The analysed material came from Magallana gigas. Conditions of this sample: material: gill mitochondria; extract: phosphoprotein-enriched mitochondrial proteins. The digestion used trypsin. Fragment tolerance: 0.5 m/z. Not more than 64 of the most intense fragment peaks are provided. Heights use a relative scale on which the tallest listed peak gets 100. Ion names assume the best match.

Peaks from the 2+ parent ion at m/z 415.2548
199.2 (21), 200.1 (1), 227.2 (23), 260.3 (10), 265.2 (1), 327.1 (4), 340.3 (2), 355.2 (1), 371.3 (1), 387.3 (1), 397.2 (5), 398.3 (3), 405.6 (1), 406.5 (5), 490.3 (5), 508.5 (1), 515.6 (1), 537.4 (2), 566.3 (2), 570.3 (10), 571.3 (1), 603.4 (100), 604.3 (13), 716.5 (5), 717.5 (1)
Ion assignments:
603.4: y5
227.2: b2
199.2: a2
604.3: y5 isotope
570.3: b5
260.3: y2
716.5: y6
490.3: y4
406.5: parent-H2O^2
571.3: b5 isotope
717.5: y6 isotope
Rank 1: LLLDDIK, probability 98%
Chemical formula: C38H68N8O12
Precursor error: -0.7 ppm
Matched intensity: 88%
Neutral mass: 828.495 Da
Residues whose order the peaks leave open: I6-K7